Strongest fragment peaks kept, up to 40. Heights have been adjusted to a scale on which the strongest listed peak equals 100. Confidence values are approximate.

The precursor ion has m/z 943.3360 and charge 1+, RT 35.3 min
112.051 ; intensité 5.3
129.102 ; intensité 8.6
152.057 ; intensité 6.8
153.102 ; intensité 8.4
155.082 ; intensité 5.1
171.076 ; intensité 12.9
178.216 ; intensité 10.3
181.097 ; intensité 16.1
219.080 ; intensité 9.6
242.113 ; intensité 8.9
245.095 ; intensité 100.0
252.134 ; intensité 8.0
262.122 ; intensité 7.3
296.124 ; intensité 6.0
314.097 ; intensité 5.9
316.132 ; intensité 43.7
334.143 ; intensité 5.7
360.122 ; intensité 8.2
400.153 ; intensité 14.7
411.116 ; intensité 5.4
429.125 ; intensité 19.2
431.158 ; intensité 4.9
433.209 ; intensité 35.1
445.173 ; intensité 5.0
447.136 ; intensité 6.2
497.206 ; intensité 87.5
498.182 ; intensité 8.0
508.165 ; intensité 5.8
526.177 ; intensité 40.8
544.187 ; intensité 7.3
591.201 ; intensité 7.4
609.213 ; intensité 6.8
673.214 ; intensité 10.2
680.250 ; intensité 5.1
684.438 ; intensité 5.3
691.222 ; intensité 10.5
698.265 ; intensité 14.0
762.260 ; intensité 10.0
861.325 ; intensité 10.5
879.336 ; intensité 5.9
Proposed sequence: ESDDPM[+15.9949]AY, 0.99
Modifications: oxidation on M6
Elemental formula: C38H54N8O18S
Mass error: +1.1 ppm
Intensity explained: 53%
Backbone bonds with an ion: 4 of 7
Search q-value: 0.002
Protein match: Endoplasmin (HSP90B1, P14625)
Measured neutral mass: 942.329 Da
Stretches of unproven order: E1-D4
Peaks accounted for:
112.051 ; intensité 5.3 "n/a"
129.102 ; intensité 8.6 "n/a"
152.057 ; intensité 6.8 "n/a"
153.102 ; intensité 8.4 "n/a"
155.082 ; intensité 5.1 "n/a"
171.076 ; intensité 12.9 "n/a"
178.216 ; intensité 10.3 "n/a"
181.097 ; intensité 16.1 "n/a"
219.080 ; intensité 9.6 "n/a"
242.113 ; intensité 8.9 "n/a"
245.095 ; intensité 100.0 "n/a"
252.134 ; intensité 8.0 "n/a"
262.122 ; intensité 7.3 "n/a"
296.124 ; intensité 6.0 "n/a"
314.097 ; intensité 5.9 "n/a"
316.132 ; intensité 43.7 "internal-PM[+15.9949]A"
334.143 ; intensité 5.7 "n/a"
360.122 ; intensité 8.2 "internal-DPM[+15.9949]"
400.153 ; intensité 14.7 "y3"
411.116 ; intensité 5.4 "n/a"
429.125 ; intensité 19.2 "b4-H2O"
431.158 ; intensité 4.9 "internal-DPM[+15.9949]A"
433.209 ; intensité 35.1 "y4-CH4SO"
445.173 ; intensité 5.0 "n/a"
447.136 ; intensité 6.2 "b4"
497.206 ; intensité 87.5 "y4"
498.182 ; intensité 8.0 "n/a"
508.165 ; intensité 5.8 "n/a"
526.177 ; intensité 40.8 "b5-H2O"
544.187 ; intensité 7.3 "b5"
591.201 ; intensité 7.4 "n/a"
609.213 ; intensité 6.8 "n/a"
673.214 ; intensité 10.2 "b6-H2O"
680.250 ; intensité 5.1 "n/a"
684.438 ; intensité 5.3 "n/a"
691.222 ; intensité 10.5 "b6"
698.265 ; intensité 14.0 "b7-CH4SO"
762.260 ; intensité 10.0 "b7"
861.325 ; intensité 10.5 "n/a"
879.336 ; intensité 5.9 "parent-CH4SO"

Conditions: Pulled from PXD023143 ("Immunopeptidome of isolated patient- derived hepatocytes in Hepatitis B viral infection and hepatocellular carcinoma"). The sample comes from Homo sapiens. Recorded for this sample: extract: HLA-I bound peptides (immunoprecipitation). The experiment did not involve protease digestion of the sample. For these measurements the instrument was Orbitrap Fusion Lumos and fragmentation was done by HCD.